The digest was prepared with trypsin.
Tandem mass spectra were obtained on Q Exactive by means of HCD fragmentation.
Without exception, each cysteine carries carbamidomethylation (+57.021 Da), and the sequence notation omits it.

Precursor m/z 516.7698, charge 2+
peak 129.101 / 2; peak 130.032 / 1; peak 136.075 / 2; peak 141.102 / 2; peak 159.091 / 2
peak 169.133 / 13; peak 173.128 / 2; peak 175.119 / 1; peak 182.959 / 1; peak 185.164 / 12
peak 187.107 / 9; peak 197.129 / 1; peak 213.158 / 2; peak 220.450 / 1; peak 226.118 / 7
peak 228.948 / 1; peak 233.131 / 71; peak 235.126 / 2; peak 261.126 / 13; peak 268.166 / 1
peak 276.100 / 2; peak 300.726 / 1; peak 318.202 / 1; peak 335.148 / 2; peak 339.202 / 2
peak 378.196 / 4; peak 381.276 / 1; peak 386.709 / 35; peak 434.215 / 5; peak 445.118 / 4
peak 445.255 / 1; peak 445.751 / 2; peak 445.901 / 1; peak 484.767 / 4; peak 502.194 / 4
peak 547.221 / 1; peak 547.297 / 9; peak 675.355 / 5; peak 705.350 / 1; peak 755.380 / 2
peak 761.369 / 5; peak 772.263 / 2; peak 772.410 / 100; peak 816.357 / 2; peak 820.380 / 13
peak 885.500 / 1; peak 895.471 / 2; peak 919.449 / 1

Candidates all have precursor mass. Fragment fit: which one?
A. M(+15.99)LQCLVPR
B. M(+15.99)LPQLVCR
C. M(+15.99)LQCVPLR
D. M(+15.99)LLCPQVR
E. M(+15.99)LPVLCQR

B; M(+15.99)LPQLVCR.

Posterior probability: 0.99
Fragment annotation:
| m/z | ion |
|---|---|
| 175.119 | y1+ |
| 185.164 | int(LV-CO) |
| 197.129 | b2-CH4SO+ |
| 213.158 | int(LV) |
| 226.118 | int(PQ) |
| 233.131 | a2+ |
| 261.126 | b2+ |
| 335.148 | y2+ |
| 339.202 | int(LPQ) |
| 378.196 | y6-NH3++ |
| 386.709 | y6++ |
| 434.215 | y3+ |
| 484.767 | prec-CH4SO++ |
| 547.297 | y4+ |
| 675.355 | y5+ |
| 755.380 | y6-NH3+ |
| 772.410 | y6+ |
| 885.500 | y7+ |